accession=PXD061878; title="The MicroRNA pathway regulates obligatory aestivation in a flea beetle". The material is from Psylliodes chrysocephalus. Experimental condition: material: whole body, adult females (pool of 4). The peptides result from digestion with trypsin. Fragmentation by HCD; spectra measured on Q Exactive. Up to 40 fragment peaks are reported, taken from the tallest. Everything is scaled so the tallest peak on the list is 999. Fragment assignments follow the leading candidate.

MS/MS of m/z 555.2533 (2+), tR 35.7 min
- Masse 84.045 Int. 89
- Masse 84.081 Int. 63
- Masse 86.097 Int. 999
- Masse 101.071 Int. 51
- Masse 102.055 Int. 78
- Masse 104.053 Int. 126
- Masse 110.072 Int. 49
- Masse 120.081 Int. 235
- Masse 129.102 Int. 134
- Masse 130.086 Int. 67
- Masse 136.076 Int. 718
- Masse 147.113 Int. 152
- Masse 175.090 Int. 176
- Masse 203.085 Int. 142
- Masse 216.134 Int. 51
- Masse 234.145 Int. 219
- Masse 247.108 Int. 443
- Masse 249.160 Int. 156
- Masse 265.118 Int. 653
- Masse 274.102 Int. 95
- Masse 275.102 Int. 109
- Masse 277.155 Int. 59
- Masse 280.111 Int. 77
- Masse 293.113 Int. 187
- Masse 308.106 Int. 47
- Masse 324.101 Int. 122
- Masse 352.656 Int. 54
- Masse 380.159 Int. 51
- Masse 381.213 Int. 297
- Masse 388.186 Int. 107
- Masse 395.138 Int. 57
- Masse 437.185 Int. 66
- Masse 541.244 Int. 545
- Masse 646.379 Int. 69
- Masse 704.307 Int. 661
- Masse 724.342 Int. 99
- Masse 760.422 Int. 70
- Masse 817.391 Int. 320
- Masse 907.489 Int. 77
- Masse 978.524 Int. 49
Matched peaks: 147.113: y1+; 234.145: y2+; 381.213: y3+; 541.244: y4+; 704.307: y5+; 352.656: y5++; 817.391: y6+; 293.113: b2+; 129.102: y1-H2O+; 130.086: y1-NH3+; 216.134: y2-H2O+; 275.102: b2-H2O+; 388.186: b3-H2O+; 102.055: a1+; 265.118: a2+; 249.160: int. YL-CO; 277.155: int. YL; 280.111: int. C(cam)F-CO; 308.106: int. C(cam)F; 324.101: int. YC(cam); 395.138: int. C(cam)FS; 437.185: int. LYC(cam); 84.045: imm E-H2O; 84.081: imm K-NH3; 86.097: imm L/I; 120.081: imm F; 136.076: imm Y
Call: EYLYC(cam)FSK - 99%
Mods: carbamidomethylation on C5; Chemical formula: C52H72N10O15S; Theoretical neutral mass: 1108.4899 Da; Mass error: +1.9 ppm; Backbone bonds with an ion: 6 of 7; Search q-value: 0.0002; Protein match: Uncharacterized protein (PSYICH_LOCUS7784, A0A9P0GAI8); Species: Psylliodes chrysocephalus; Order not fixed by the main ion series: E1-Y2